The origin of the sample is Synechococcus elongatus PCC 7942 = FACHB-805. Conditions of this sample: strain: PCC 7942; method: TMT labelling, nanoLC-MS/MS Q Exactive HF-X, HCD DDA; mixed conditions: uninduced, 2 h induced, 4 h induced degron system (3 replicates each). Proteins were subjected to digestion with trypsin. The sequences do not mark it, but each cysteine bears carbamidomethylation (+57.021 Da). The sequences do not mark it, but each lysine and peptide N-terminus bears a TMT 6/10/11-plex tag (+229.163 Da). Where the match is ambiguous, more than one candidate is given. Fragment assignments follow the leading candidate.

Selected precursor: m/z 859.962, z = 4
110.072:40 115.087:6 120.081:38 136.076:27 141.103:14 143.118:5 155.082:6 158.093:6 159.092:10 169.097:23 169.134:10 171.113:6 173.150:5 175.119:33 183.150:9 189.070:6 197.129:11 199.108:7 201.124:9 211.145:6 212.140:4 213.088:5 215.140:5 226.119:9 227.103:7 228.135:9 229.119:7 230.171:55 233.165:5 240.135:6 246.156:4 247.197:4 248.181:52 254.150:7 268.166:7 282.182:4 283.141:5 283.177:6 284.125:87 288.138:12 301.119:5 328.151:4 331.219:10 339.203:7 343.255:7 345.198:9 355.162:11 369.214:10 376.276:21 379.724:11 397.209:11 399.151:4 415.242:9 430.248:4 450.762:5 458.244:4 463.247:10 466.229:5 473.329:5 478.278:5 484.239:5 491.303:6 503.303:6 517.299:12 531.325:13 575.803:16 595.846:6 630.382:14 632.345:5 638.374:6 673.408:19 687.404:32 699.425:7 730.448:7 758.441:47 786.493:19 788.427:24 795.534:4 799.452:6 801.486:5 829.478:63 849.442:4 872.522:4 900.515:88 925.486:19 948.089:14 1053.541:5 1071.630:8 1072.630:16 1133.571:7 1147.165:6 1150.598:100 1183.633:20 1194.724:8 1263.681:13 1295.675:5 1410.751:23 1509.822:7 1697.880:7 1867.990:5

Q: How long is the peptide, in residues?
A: A total of 32 residues.

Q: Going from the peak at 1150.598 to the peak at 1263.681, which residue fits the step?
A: The step is 113.083; leucine or isoleucine (L/I) has residue mass 113.084 and matches it.

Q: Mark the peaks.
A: 175.12 (y1+); 246.16 (y2+); 531.33 (y5+); 788.43 (y8+); 925.49 (y9+); 463.25 (y9++); 1053.54 (y10+); 1150.60 (y11+); 575.80 (y11++); 1263.68 (y12+); 632.35 (y12++); 1410.75 (y13+); 1509.82 (y14+); 1697.88 (y16+); 849.44 (y16++); 1867.99 (y18+); 331.22 (b1+); 517.30 (b2+); 630.38 (b3+); 687.40 (b4+); 758.44 (b5+); 829.48 (b6+); 900.52 (b7+); 1183.63 (b10+); 158.09 (y1-NH3+); 1133.57 (y11-NH3+); 1295.68 (y26-H2O++); 730.45 (a5+); 801.49 (a6+); 872.52 (a7+); 141.10 (int(AP-CO)); 143.12 (int(LG-CO)); 169.10 (int(AP)); 171.11 (int(LG)); 183.15 (int(LP-CO)); 189.07 (int(GM)); 197.13 (int(TI-H2O)); 201.12 (int(LS)); 211.15 (int(LP)); 215.14 (int(TI)); 226.12 (int(PQ)); 228.14 (int(GLG)); 229.12 (int(DL)); 240.14 (int(AAP)); 284.13 (int(PAD)); 288.14 (int(GMV)); 339.20 (int(LPQ)); 355.16 (int(APAD)); 397.21 (int(PADL)); 484.24 (int(PADLS)); 110.07 (immonium H); 120.08 (immonium F); 159.09 (immonium W); 230.17 (tag ion)

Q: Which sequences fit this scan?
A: TWLGAAAPADLSSVGLGMVFLPQHGAEATIAR
Assignment confidence: 99%

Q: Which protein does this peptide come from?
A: glutamate synthase (ferredoxin) (Synpcc7942_0890, Q31PU9), residues 83 to 114 (other genes whose proteins hold it: 1).

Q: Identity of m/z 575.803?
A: m/z 575.803: y11++, the last 11 residues (PQHGAEATIAR), charge 2+.

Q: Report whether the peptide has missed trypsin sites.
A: No.

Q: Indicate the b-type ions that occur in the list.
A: b1, b2, b3, b4, b5, b6, b7 and b10.